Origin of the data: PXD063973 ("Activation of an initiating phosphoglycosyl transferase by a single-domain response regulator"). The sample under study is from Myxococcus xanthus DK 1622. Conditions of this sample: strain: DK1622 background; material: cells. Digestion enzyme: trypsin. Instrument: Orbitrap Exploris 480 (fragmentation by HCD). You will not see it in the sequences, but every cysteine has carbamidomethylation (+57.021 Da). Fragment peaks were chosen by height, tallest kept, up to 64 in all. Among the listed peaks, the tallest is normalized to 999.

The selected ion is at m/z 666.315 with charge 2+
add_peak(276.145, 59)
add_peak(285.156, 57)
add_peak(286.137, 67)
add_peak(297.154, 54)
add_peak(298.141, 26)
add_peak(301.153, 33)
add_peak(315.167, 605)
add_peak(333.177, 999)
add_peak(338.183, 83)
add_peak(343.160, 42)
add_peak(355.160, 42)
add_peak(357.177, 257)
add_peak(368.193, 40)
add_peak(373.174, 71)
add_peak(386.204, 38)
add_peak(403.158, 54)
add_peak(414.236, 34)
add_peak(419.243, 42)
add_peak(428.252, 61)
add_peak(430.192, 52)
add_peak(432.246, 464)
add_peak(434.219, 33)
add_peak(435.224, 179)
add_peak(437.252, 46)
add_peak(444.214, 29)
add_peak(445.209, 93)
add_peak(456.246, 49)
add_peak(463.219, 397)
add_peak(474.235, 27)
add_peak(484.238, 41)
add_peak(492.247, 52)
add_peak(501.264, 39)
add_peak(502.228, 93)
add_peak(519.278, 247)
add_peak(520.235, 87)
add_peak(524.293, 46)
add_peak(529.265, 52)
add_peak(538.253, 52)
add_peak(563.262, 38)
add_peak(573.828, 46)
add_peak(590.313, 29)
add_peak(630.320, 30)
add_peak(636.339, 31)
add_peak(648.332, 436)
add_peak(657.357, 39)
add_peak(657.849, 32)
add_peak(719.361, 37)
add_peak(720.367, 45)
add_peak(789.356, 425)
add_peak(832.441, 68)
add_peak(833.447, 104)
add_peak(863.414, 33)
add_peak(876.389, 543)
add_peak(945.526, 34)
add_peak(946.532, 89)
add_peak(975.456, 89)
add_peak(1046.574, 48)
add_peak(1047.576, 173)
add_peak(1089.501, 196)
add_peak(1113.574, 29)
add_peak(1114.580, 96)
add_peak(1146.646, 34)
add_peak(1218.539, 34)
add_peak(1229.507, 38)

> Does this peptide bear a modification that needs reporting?
No, there is none to report.

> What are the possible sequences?
IENVSPEEMQR [99%]

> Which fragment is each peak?
y3 +MQR 434.219, y4 +E 563.262, y6 +PE 789.356, y7 +S 876.389, y8 +V 975.456, y9 +N 1089.501, y10 +E 1218.539, b3 +IEN 357.177, b4 +V 456.246, a4 428.252, int NVS 301.153, int ENV 343.160, int ENVS 430.192

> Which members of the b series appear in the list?
b3 and b4.

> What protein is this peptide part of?
Glyoxalase family protein (MXAN_5527, Q1D103), residues 141 to 151.

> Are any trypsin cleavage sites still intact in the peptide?
No missed cleavages.